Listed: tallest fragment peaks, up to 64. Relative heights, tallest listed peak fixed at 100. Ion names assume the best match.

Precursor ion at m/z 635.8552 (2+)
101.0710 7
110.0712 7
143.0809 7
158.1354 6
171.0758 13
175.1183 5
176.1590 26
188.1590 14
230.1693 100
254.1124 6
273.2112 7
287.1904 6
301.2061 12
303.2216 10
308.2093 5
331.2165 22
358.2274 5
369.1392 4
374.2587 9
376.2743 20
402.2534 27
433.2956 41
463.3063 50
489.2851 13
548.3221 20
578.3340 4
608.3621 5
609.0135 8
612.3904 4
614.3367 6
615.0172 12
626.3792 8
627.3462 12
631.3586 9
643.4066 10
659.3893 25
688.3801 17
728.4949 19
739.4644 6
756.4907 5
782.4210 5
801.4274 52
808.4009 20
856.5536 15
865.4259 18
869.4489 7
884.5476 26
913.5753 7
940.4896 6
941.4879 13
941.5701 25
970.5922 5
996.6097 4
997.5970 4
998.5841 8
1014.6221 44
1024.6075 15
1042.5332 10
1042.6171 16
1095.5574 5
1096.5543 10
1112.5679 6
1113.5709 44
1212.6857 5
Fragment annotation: whole tag (230.1693) | a1 (303.2216) | b1 (331.2165) | a2 (374.2587) | y1 (376.2743) | b2 (402.2534) | y2 (463.3063) | b3 (489.2851) | y3 (578.3340) | p-NH3(2+) (627.3462) | y5 (782.4210) | b6 (808.4009) | y6 (869.4489) | y7 (940.4896)
Best candidate: (tmt)-TASFGDSK(tmt), very high, 99%
Mods: a TMT 6/10/11-plex tag on the N-terminus and a TMT 6/10/11-plex tag on K8
Calculated mass: 1269.6971 Da
Share of listed intensity explained: 32%
Bond coverage: 6 of 7
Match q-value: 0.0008
Protein match: Uncharacterized protein (NEMVEDRAFT_v1g243181, A7S6D7)
Species: Nematostella vectensis
Neutral mass: 1269.696 Da
Residues whose order the peaks leave open: F4-G5

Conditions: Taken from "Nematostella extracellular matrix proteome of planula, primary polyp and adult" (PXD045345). In terms of species, the sample is from Nematostella vectensis. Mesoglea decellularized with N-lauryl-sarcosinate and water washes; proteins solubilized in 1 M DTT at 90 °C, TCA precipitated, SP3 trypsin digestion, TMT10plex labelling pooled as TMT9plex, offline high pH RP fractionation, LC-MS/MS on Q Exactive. Sample conditions: material: decellularized mesoglea (extracellular matrix). The proteins were cleaved with trypsin. The peptides were measured on Q Exactive.